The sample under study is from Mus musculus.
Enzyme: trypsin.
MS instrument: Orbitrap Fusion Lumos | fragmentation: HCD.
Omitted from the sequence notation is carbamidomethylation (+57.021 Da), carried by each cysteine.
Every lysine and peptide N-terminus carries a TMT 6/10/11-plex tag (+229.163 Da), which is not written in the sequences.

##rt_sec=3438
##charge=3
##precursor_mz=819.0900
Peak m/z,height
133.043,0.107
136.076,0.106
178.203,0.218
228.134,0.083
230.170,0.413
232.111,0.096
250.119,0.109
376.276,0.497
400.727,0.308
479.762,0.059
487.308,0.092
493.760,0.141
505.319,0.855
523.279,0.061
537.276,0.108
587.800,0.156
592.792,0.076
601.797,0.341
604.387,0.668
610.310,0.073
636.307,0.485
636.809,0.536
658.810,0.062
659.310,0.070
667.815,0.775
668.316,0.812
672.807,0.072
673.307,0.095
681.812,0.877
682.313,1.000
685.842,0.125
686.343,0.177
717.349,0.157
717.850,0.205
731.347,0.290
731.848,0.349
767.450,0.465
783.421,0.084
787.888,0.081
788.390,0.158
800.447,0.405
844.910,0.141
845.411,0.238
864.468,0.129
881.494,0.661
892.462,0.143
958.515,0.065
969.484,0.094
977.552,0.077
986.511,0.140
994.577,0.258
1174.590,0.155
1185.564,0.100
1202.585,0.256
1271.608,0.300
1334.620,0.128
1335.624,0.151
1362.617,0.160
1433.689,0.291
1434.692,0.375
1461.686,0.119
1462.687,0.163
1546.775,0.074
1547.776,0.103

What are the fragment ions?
{"376.28": "y1 +K", "505.32": "y2 +E", "604.39": "y3 +V", "767.45": "y4 +Y", "881.49": "y5 +N", "994.58": "y6 +I", "800.45": "b5", "400.73": "b5++", "986.51": "b7 +GE", "493.76": "b7++", "537.28": "b8++ +S", "1202.59": "b9 +E", "601.80": "b9++", "1362.62": "b10 +C", "681.81": "b10++", "1461.69": "b11 +V", "731.35": "b11++", "787.89": "b12++ +I", "844.91": "b13++ +N", "487.31": "y2-H2O", "864.47": "y5-NH3", "977.55": "y6-NH3", "783.42": "b5-NH3", "969.48": "b7-NH3", "1185.56": "b9-NH3", "592.79": "b9-H2O++", "672.81": "b10-H2O++", "958.52": "a7", "1174.59": "a9", "1334.62": "a10", "1433.69": "a11", "228.13": "internal-IN", "133.04": "imm. C(cam)", "136.08": "imm. Y", "230.17": "whole tag", "673.31": "b10-H2O++ iso1", "682.31": "b10++ iso1", "731.85": "b11++ iso1", "845.41": "b13++ iso1", "1335.62": "a10 iso1", "1434.69": "a11 iso1", "1462.69": "b11 iso1"}

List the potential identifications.
1. LRGEDGESECVINYVEK, probability 99%

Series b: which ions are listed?
b5, b7, b8, b9, b10, b11, b12 and b13.